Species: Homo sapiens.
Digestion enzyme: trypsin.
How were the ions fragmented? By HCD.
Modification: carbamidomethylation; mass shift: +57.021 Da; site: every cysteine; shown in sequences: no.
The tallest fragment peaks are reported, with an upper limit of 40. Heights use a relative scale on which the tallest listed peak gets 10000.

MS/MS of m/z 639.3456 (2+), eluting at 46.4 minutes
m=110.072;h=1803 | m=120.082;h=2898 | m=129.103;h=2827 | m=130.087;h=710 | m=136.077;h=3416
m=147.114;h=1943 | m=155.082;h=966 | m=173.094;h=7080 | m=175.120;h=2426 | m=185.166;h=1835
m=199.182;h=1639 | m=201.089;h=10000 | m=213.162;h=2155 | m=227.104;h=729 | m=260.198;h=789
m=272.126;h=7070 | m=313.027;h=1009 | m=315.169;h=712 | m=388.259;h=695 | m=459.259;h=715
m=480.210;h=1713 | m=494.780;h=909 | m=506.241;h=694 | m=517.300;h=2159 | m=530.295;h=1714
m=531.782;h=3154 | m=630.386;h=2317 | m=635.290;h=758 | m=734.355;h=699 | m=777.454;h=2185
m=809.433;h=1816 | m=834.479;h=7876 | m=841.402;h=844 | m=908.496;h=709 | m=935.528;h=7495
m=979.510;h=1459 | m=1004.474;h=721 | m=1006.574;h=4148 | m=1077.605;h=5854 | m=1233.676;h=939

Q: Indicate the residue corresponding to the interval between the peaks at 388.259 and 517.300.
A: That is a gap of 129.041, so it matches glutamate (E) (residue mass 129.043).

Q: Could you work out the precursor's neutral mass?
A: 1276.677 Da, from (m/z − 1.00728) × 2.

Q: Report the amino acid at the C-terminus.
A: Lysine (K).

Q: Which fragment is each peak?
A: {"y(1) +K": 147.114, "y(2) +L": 260.198, "y(3) +Q": 388.259, "y(4) +E": 517.300, "y(5) +L": 630.386, "y(6) +F": 777.454, "y(7) +G": 834.479, "y(8) +T": 935.528, "y(9) +A": 1006.574, "y(10) +A": 1077.605, "b(2) +AE": 201.089, "b(3) +A": 272.126, "y(1)-H2O": 129.103, "y(1)-NH3": 130.087, "y(8)-H2O 2+": 459.259, "y(9)-H2O 2+": 494.780, "y(10)-H2O 2+": 530.295, "a(2)": 173.094, "imm F": 120.082}

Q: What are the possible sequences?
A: AEAATGFLEQLK
Match confidence: 99%